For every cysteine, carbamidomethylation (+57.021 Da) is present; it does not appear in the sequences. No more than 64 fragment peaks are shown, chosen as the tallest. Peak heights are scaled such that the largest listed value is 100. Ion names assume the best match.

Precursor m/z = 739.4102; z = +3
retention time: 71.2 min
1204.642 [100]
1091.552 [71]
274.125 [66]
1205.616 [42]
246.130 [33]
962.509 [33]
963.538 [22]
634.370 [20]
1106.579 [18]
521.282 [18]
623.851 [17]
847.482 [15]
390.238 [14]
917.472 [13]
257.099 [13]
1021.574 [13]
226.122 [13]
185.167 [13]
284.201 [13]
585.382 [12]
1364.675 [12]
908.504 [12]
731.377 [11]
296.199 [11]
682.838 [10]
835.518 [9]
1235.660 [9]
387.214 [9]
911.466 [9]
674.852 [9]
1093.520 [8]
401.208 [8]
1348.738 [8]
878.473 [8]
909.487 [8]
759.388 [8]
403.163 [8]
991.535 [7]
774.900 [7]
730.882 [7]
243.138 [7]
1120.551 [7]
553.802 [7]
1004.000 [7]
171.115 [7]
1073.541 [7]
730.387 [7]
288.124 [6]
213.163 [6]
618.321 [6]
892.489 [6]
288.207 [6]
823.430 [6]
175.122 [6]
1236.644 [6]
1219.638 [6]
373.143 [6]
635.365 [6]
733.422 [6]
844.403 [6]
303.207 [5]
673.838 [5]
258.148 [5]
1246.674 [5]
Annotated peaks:
  823.43 y_7
  1235.66 y_11
  618.32 y_11^2
  1348.74 y_12
  674.85 y_12^2
  917.47 y_16^2
  171.12 b_2
  284.20 b_3
  963.54 b_9-18
  1021.57 b_10-17
  991.54 b_18-17^2
Best candidate: GLLVNEEILGNQIHMHVTAK - 90%
Chemical formula: C97H162N28O29S
Theoretical neutral mass: 2215.1783 Da
Precursor error: +13.7 ppm
Share of listed intensity explained: 13%
Bond coverage: 6 of 19
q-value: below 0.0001
Organism: Homo sapiens
Stretches of unproven order: G1-L2, N5-I8, G10-I13, H14-K20
Likely interfering peptide: ICLEDNVLMSGVK (2+), giving b_2 274.13, y_3 303.21, y_4 390.24, y_5 521.28, y_8 847.48, y_9 962.51, y_10 1091.55

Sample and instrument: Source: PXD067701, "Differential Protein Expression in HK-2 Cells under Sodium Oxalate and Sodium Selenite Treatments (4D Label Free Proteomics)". The material is from Homo sapiens. The sample: strain: HK-2; material: cells. The peptides come from proteins digested with trypsin. Tandem mass spectra were obtained on Q Exactive by means of HCD fragmentation.